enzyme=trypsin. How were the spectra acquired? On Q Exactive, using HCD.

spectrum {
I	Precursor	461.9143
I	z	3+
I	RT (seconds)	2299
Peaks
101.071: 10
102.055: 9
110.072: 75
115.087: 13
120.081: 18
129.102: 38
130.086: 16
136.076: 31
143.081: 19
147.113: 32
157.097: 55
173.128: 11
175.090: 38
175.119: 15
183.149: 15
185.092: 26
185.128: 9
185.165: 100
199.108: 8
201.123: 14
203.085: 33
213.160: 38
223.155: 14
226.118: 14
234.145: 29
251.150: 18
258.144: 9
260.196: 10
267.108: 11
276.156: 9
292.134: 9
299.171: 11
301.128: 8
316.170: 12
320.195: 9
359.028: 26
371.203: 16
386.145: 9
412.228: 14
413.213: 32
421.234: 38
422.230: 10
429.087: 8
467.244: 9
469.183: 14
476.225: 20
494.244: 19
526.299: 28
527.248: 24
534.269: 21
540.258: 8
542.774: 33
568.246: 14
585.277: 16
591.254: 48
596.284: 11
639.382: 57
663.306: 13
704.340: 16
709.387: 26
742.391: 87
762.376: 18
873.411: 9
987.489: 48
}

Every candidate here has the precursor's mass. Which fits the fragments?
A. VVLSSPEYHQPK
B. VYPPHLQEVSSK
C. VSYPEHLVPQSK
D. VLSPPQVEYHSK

D, that is, VLSPPQVEYHSK. b and y ions that find a matching peak: 1 for A, 2 for B, 2 for C and 10 for D.

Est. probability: 0.99
Peak annotations:
  185.165 a2
  110.072 immonium H
  987.489 y8
  129.102 y1-H2O
  213.160 b2
  542.774 y9^2
  147.113 y1
  136.076 immonium Y
  234.145 y2
  534.269 y4
  494.244 y8^2
  762.376 y6
  130.086 y1-NH3
  371.203 y3
  663.306 y5
  101.071 immonium Q
  873.411 y7-NH3
  102.055 immonium E